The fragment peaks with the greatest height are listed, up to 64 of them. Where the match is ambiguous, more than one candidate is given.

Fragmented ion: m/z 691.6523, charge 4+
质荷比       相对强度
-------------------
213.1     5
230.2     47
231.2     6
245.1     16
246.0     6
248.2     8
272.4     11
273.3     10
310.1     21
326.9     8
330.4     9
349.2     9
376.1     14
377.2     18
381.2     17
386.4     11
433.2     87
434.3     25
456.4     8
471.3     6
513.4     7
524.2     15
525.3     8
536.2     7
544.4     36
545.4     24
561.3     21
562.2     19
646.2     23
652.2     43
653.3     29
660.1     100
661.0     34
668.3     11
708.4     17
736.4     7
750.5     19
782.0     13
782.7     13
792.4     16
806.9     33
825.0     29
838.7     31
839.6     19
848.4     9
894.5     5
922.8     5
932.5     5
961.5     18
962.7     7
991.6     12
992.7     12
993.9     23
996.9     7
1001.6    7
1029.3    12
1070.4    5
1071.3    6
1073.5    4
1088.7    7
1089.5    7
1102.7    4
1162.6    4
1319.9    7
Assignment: (+229.16)-FFQPVLK(+229.16)PM(+15.99)LPPDAFQGK(+229.16)
ID confidence: 99%
Competing matches: nothing close
Modified residues: a TMT 6/10/11-plex tag on the N-terminus, a TMT 6/10/11-plex tag on K7, oxidation on M9 and a TMT 6/10/11-plex tag on K18
Chemical formula: C124[13C]12H210N25[15N]3O30S
Theoretical neutral mass: 2762.5802 Da
Mass error: -0.0 ppm
Intensity explained: 42%
Cleavages seen: 14 of 17
Protein: 2,4-dienoyl-CoA reductase [(3E)-enoyl-CoA-producing], mitochondrial (Decr1, Q9CQ62)
Location: 43-60
Protein's organism: Mus musculus
Fragment ions:
- y1, 376.1
- y2, 433.2
- y3, 561.3
- y4, 708.4
- y6, 894.5
- y7, 991.6
- y8, 1088.7
- b1, 377.2
- b2, 524.2
- b3, 652.2
- b5, 848.4
- b6, 961.5
- b7²⁺, 660.1
- b9²⁺, 782.0
- b10²⁺, 838.7
- a1, 349.2
- y2 M+1, 434.3
- b6 M+1, 962.7

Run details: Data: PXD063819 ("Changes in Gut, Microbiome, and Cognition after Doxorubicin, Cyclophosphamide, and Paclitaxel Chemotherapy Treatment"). In terms of species, the sample is from Mus musculus. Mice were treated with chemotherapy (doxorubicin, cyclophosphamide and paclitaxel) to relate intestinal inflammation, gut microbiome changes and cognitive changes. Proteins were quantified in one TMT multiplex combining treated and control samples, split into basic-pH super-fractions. The protease here was trypsin. What were the spectra measured on? Orbitrap Eclipse. MS2 resolution: low (0.5 m/z tolerance).